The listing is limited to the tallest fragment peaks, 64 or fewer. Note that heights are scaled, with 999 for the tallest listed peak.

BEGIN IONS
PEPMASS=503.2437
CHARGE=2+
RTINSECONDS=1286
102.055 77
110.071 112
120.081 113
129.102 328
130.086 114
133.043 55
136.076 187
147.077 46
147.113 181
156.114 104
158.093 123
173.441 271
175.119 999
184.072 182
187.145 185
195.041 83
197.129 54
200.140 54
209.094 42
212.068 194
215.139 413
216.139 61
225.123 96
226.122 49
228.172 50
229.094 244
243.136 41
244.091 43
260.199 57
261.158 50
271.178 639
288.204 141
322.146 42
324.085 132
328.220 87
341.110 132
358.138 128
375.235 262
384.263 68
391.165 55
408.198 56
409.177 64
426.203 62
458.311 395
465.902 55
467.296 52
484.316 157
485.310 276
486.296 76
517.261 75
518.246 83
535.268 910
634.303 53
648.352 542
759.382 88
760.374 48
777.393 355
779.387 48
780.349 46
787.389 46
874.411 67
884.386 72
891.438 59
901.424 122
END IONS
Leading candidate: NNEIC[+57.0215]SIR [near certain]
Modified residues: carbamidomethylation on C5
Elemental formula: C39H68N14O15S
Theoretical neutral mass: 1004.4709 Da
Precursor mass error: +1.9 ppm
Bonds covered: 7 of 7
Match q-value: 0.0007
Protein's organism: Fusobacterium nucleatum
Neutral mass: 1004.473 Da
Peak labels: 102.06: immonium E; 133.04: immonium C(cam); 158.09: y1-NH3; 175.12: y1; 212.07: b2-NH3; 215.14: internal-EI-CO; 225.12: internal-EI-H2O; 229.09: b2; 243.14: internal-EI; 244.09: internal-NE; 271.18: y2-NH3; 288.20: y2; 341.11: b3-NH3; 358.14: b3; 375.24: y3; 517.26: y4-H2O; 518.25: y4-NH3; 535.27: y4; 648.35: y5; 759.38: y6-H2O; 760.37: y6-NH3; 777.39: y6; 874.41: y7-NH3; 891.44: y7

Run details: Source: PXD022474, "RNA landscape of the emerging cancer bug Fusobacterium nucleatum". Sampled organism(s): Fusobacterium nucleatum subsp. nucleatum ATCC 23726. The protease here was trypsin. These are HCD spectra acquired on Orbitrap Fusion.